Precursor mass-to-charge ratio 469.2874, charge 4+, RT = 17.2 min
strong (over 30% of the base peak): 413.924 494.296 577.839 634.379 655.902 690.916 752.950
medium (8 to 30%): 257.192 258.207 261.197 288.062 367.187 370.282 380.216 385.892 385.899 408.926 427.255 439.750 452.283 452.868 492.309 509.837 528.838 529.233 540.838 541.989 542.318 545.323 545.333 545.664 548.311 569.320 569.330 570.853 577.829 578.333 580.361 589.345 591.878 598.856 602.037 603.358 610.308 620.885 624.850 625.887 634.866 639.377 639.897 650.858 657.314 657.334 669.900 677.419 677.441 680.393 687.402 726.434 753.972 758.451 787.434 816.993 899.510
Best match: AGIKKKGERADLIAYLK (highly likely, 90%)
Mods: none; Precursor error: +3.0 ppm; Intensity explained: 35%; Bond coverage: 7 of 16; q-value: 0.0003; Protein match: Cytochrome c, somatic (Cycs, P62897); Location: 84-100; Protein's organism: Mus musculus; Order not fixed by the main ion series: A1-I3, G7-D11, Y15-K17
What each peak is: 494.296 [y4] | 577.839 [b11++] | 690.916 [b13++] | 634.379 [b12++] | 752.950 [y13++] | 726.434 [b14++] | 624.850 [y11++] | 816.993 [y14++] | 370.282 [int(IKK)] | 569.320 [b11-NH3++] | 680.393 [y12-NH3++]

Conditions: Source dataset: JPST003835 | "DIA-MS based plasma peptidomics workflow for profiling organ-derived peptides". Organism of origin: Mus musculus. Note that the peptides were measured with no protease digestion. Acquisition was done on timsTOF HT.